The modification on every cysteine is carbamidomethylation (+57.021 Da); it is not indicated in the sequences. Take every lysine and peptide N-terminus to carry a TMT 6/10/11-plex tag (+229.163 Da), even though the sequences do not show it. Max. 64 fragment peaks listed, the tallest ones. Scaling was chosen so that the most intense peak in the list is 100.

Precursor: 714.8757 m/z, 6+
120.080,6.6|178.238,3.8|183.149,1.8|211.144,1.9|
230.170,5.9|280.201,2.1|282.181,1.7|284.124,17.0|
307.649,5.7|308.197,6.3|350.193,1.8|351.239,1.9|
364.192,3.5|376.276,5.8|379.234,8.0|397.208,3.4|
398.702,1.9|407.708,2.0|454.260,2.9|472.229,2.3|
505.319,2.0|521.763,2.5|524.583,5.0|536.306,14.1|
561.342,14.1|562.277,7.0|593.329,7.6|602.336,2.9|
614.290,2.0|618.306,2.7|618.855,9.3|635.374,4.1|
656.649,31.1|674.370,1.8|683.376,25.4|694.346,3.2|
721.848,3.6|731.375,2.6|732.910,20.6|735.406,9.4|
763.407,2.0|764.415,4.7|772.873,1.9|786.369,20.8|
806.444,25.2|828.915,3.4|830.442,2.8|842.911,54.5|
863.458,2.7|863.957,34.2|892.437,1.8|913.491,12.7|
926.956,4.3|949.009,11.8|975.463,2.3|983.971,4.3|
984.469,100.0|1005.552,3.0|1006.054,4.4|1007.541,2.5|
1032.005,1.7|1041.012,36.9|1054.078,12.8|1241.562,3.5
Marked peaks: 376.28 [y1], 536.31 [y2], 635.37 [y3], 764.42 [y4], 561.34 [y5 2+], 618.86 [y6 2+], 683.38 [y7 2+], 732.91 [y8 2+], 806.44 [y9 2+], 863.96 [y10 2+], 913.49 [y11 2+], 949.01 [y12 2+], 1005.55 [y13 2+], 1054.08 [y14 2+], 735.41 [y15 3+], 454.26 [b2], 614.29 [b3], 307.65 [b3 2+], 364.19 [b4 2+], 407.71 [b5 2+], 472.23 [b6 2+], 521.76 [b7 2+], 721.85 [b10 2+], 786.37 [b11 2+], 524.58 [b11 3+], 842.91 [b12 2+], 562.28 [b12 3+], 926.96 [b14 2+], 618.31 [b14 3+], 984.47 [b15 2+], 656.65 [b15 3+], 1041.01 [b16 2+], 694.35 [b16 3+], 674.37 [y7-H2O 2+], 398.70 [b5-H2O 2+], 975.46 [b15-H2O 2+], 1032.01 [b16-H2O 2+], 183.15 [int LP-CO], 211.14 [int LP], 282.18 [int LPA], 284.12 [int PAD], 308.20 [int LPP], 379.23 [int PPLA], 397.21 [int LPAD], 593.33 [int PPLAVD], 602.34 [int EDK], 731.38 [int EDKE], 120.08 [Imm-F], 230.17 [tag ion], 1006.05 [y13 2+ M+1]
Rank 1: SHCISEVERDELPADLPPLAVDFVEDKEVCK (secure, 99%)
Theoretical neutral mass: 4283.2062 Da; Precursor error: +1.0 ppm; Share of listed intensity explained: 94%; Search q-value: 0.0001; Species: Felis catus; Order taken from the database: S1-H2, E8-D10, P13-A14

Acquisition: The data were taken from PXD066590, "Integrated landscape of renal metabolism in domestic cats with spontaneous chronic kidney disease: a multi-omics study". The biological material was derived from Felis catus. Sample details: material: kidney medulla. The digesting enzyme was trypsin. Acquired on Orbitrap Fusion Lumos.